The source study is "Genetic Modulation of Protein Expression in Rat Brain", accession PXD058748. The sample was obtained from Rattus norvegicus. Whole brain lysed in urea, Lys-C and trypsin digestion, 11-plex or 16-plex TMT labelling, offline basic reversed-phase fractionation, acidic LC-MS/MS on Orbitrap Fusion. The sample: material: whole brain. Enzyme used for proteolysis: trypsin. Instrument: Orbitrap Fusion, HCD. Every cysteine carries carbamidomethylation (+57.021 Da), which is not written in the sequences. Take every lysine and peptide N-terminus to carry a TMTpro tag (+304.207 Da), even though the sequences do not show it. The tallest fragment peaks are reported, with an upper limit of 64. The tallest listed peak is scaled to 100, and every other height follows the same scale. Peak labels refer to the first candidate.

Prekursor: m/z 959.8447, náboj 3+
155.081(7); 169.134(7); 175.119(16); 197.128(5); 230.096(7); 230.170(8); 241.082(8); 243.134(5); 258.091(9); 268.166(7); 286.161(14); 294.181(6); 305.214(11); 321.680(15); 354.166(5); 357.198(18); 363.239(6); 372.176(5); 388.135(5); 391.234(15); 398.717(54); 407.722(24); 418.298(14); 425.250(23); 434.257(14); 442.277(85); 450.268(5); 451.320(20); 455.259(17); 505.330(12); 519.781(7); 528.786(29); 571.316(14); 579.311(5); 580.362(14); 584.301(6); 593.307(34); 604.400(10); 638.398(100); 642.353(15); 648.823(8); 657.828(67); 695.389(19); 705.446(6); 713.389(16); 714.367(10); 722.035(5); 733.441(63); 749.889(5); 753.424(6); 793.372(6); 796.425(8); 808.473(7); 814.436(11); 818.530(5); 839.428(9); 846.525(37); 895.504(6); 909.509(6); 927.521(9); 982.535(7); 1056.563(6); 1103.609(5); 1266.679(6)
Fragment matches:
175.119 → y1 +R
442.277 → y4 +PGL
638.398 → y6 +PV
753.424 → y7 +D
1266.679 → y12
434.257 → b1 +E
571.316 → b2 +H
286.161 → b2^2
642.353 → b3 +A
321.680 → b3^2
713.389 → b4 +A
357.198 → b4^2
814.436 → b5 +T
407.722 → b5^2
927.521 → b6 +L
1056.563 → b7 +E
528.786 → b7^2
593.307 → b8^2 +E
657.828 → b9^2 +E
714.367 → b10^2 +L
749.889 → b11^2 +A
425.250 → y4-NH3
796.425 → b5-H2O
398.717 → b5-H2O^2
909.509 → b6-H2O
455.259 → b6-H2O^2
519.781 → b7-H2O^2
584.301 → b8-H2O^2
648.823 → b9-H2O^2
155.081 → PG internal
169.134 → PV-CO internal
197.128 → PV internal
243.134 → LE internal
268.166 → PGL internal
294.181 → PVP internal
354.166 → LEE-H2O internal
372.176 → LEE internal
388.135 → EEE internal
305.214 → intact tag
Peptide: EHAATLEEELALGQQSLDPVPGLR [0.99]
Modified residues: only the fixed ones
Theoretical neutral mass: 2876.5204 Da
Share of listed intensity explained: 70%
Species: Rattus norvegicus